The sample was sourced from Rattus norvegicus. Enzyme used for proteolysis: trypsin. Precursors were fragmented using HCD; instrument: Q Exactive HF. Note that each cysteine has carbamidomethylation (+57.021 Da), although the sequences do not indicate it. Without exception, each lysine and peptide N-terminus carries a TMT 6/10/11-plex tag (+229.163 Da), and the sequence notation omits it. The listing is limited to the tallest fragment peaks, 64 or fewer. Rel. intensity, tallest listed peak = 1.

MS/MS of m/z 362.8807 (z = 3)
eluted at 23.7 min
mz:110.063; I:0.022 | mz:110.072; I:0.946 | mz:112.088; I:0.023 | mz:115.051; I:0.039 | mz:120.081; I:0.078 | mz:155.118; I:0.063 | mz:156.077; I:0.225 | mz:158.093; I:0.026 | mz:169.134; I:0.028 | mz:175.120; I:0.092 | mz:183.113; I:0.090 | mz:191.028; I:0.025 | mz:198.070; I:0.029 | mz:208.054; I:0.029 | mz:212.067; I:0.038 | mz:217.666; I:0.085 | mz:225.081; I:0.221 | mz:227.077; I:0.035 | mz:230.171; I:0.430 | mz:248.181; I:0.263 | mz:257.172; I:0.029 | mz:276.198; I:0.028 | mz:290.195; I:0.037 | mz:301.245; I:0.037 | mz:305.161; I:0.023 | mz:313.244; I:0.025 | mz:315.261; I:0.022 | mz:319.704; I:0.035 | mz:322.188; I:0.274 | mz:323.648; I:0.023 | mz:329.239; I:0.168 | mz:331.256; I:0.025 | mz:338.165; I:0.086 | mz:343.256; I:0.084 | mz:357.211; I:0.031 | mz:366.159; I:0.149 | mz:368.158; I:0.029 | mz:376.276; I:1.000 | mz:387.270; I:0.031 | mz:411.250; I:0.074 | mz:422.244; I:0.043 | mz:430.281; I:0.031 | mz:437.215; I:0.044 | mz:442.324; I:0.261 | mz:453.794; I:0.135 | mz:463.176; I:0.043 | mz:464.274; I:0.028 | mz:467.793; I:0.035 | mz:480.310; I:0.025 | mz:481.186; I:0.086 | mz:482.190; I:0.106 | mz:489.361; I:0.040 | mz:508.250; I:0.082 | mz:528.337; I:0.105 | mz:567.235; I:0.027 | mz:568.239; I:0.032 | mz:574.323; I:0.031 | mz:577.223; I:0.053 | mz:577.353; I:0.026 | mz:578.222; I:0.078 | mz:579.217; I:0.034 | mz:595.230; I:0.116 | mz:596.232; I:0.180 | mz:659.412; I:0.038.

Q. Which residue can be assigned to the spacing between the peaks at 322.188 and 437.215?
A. The step is 115.027; asparagine (N) with deamidation has residue mass 115.027 and matches it.

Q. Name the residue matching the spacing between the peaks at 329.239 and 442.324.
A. gap=113.085; residue=leucine or isoleucine (L/I); residue mass=113.084

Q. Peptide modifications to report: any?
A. The answer is yes: deamidation on N5.

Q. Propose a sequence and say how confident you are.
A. VLHAN(deam)FR
Conf.: 99%

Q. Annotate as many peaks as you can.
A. 175.12: y1+, 322.19: y2+, 437.22: y3+, 508.25: y4+, 329.24: b1+, 442.32: b2+, 290.20: b3++, 158.09: y1-NH3+, 305.16: y2-NH3+, 301.25: a1+, 110.07: immonium H, 112.09: immonium R-NH3, 120.08: immonium F, 230.17: intact tag

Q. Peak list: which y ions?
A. y1, y2, y3 and y4.